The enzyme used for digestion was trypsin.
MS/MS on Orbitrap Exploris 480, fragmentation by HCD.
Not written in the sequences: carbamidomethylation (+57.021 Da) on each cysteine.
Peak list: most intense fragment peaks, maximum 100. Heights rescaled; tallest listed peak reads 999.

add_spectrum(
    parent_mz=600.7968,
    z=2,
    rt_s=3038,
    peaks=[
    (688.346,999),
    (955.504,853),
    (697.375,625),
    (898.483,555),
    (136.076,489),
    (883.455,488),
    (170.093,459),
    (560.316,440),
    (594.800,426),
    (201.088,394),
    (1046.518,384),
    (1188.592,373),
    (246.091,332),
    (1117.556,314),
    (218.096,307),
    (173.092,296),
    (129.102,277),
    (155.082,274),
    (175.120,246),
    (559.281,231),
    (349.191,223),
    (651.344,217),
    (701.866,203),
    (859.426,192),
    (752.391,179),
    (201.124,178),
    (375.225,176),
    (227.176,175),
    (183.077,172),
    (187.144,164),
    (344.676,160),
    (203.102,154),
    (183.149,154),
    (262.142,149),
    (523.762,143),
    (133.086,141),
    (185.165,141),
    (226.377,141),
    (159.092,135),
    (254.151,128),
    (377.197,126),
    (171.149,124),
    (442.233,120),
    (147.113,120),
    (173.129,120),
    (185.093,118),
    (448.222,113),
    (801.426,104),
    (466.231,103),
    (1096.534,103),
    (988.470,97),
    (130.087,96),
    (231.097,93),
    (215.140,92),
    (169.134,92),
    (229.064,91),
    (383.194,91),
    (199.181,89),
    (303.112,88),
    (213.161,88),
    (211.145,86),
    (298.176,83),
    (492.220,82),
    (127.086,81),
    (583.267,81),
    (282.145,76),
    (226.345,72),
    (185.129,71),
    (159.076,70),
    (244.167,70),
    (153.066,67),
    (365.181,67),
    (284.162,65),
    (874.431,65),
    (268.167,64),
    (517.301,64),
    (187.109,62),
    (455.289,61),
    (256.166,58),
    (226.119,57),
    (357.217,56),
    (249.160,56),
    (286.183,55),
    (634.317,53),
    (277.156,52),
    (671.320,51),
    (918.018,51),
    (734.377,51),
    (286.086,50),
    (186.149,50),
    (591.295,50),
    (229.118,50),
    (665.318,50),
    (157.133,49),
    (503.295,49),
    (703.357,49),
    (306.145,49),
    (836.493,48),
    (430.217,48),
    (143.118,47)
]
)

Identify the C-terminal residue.
Arginine, symbol R.

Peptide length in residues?
11 amino acid residues.

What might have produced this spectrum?
NMGPLPVDMAR
Assignment confidence: almost certain

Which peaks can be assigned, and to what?
175.120 -> y1+, 377.197 -> y3+, 492.220 -> y4+, 591.295 -> y5+, 688.346 -> y6+, 344.676 -> y6++, 801.426 -> y7+, 898.483 -> y8+, 955.504 -> y9+, 246.091 -> b2+, 303.112 -> b3+, 671.320 -> y6-NH3+, 229.064 -> b2-NH3+, 286.086 -> b3-NH3+, 218.096 -> a2+, 268.167 -> int(GPL)
Probably co-isolated: EAVTTIAAYWHGTQVR (3+, m/z 601.64): 201.088 -> b2+, 503.295 -> y4+, 560.316 -> y5+, 697.375 -> y6+, 883.455 -> y7+, 1046.518 -> y8+, 1117.556 -> y9+, 1188.592 -> y10+